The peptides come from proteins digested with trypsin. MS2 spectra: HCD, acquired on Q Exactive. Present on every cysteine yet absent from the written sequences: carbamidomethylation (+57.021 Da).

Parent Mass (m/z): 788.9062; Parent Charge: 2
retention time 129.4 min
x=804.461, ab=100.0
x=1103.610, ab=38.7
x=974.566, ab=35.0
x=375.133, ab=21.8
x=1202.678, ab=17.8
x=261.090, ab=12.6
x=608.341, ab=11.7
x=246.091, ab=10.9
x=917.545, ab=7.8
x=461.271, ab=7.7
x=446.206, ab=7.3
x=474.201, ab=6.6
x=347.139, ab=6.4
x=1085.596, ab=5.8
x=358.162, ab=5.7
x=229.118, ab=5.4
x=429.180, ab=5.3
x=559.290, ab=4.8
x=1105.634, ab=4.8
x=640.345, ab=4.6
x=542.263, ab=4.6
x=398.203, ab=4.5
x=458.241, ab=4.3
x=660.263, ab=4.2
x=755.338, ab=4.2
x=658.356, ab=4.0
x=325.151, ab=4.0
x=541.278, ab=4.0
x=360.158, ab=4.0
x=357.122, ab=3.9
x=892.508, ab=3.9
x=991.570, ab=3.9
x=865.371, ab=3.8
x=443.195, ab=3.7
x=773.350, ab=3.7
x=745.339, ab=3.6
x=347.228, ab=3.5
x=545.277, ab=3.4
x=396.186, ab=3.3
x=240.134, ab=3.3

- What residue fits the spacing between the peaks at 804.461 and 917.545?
  The residue matching the gap of 113.084 is leucine or isoleucine (L/I), residue mass 113.084.

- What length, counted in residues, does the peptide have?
  It contains 15 residues.

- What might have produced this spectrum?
  GGMEVEGIPVFNTVK
Posterior probability: 0.99

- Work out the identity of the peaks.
  229.118 -> internal-EV; 246.091 -> b3; 261.090 -> internal-ME; 347.139 -> a4; 347.228 -> y3; 357.122 -> b4-H2O; 358.162 -> internal-EVE; 360.158 -> internal-MEV; 375.133 -> b4; 446.206 -> a5; 458.241 -> internal-PVFN; 461.271 -> y4; 474.201 -> b5; 559.290 -> internal-PVFNT; 608.341 -> y5; 658.356 -> internal-PVFNTV; 660.263 -> b7; 755.338 -> b8-H2O; 773.350 -> b8; 804.461 -> y7; 917.545 -> y8; 974.566 -> y9; 1085.596 -> y10-H2O; 1103.610 -> y10; 1202.678 -> y11

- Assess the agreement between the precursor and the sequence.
  The expected m/z is 788.9056, making the error +0.7 ppm.

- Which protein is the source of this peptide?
  Succinate--CoA ligase [ADP-forming] subunit alpha (sucD, O67547), residues 44 to 58.